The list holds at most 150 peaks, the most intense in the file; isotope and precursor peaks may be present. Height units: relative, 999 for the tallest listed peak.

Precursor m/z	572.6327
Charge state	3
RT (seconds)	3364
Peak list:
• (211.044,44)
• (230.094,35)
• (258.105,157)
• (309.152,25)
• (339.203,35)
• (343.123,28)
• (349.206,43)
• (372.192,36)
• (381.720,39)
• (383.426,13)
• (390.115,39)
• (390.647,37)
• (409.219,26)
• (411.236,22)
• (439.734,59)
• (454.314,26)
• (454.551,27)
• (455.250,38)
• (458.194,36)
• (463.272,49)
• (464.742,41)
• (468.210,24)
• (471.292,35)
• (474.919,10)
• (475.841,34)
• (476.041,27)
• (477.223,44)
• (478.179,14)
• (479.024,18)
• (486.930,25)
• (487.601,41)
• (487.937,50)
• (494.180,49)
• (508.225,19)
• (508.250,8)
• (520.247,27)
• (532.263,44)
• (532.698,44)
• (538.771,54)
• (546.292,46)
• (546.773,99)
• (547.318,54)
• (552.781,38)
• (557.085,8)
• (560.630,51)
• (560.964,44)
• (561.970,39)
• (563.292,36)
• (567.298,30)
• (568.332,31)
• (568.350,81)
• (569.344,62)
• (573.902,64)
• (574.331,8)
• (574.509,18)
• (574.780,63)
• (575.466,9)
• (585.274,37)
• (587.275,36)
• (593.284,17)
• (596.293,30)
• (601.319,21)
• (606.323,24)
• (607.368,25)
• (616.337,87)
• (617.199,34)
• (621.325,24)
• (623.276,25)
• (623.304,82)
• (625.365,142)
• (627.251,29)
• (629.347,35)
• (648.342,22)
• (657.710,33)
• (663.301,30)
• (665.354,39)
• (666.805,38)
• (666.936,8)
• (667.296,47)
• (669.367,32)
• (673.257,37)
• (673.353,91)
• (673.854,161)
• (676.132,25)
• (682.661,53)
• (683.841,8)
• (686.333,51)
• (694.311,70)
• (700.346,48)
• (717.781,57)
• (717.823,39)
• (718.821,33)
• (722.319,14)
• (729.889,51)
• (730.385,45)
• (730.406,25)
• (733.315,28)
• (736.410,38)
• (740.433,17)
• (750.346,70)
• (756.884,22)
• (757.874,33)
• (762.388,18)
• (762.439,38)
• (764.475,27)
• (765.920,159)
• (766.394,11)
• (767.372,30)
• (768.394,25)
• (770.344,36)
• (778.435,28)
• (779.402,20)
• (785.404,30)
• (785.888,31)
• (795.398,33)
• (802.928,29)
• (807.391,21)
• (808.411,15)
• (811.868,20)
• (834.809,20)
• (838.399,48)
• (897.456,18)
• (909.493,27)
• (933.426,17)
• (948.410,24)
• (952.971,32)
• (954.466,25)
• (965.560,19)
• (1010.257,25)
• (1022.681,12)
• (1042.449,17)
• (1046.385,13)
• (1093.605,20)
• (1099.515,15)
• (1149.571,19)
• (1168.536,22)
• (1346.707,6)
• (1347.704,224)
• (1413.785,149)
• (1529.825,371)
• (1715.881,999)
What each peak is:
- 258.105: b3
- 381.720: y8(2+)
- 455.250: y9(2+)
- 468.210: b5-H2O
- 471.292: y5
- 486.930: y14(3+)
- 547.318: y11(2+)
- 568.350: y6
- 574.780: b11(2+)
- 623.276: b6
- 623.304: b12(2+)
- 625.365: y7
- 673.353: y13(2+)
- 694.311: b7
- 700.346: b14(2+)
- 729.889: y14(2+)
- 730.385: y14(2+) 13C
- 756.884: b15(2+)
- 762.439: y8
- 779.402: a8
- 785.404: b16(2+)
- 807.391: b8
- 909.493: y9
- 954.466: b9
- 1093.605: y11
- 1529.825: y15
- 1715.881: prec
Match: GEALDHALFHGPPGLGK - confident
Molecular formula: C78H118N22O22
Calculated mass: 1714.8791 Da
Precursor mass error: -1.6 ppm
Explained intensity: 39%
Bond coverage: 13 of 16
Source protein: Holliday junction branch migration complex subunit RuvB (ruvB, A5FJE5)
Residues: 52-68
Order not fixed by the main ion series: G1-E2, D5-H6, P13-G14

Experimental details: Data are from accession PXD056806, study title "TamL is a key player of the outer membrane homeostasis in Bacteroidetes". Sample: Flavobacterium johnsoniae. Experimental condition: medium: CYE medium. The digesting enzyme was trypsin. Instrument used: timsTOF Pro.